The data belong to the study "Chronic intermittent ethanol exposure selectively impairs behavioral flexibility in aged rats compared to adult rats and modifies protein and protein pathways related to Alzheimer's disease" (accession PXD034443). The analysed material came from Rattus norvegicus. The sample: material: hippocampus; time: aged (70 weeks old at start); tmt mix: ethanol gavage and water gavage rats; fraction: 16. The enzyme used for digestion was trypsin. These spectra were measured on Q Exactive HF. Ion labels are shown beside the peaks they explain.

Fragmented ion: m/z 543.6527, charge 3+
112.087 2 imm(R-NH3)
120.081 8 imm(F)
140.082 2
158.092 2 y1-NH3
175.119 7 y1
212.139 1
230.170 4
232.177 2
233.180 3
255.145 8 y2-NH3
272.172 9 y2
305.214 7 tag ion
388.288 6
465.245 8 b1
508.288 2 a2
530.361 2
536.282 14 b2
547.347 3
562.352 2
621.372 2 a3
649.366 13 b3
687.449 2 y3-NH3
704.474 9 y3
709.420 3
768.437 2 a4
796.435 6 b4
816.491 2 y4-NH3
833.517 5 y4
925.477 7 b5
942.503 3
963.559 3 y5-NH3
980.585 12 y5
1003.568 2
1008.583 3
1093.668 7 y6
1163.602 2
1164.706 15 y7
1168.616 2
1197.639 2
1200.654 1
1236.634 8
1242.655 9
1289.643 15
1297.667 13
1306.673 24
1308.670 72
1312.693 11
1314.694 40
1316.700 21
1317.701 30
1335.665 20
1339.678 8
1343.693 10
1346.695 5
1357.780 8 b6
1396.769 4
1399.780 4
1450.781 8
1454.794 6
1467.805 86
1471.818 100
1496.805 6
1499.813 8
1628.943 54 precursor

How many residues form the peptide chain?
Length: 8 residues.

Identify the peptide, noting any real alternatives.
(+304.21)-C(+57.02)ALFEK(+304.21)PR, 99%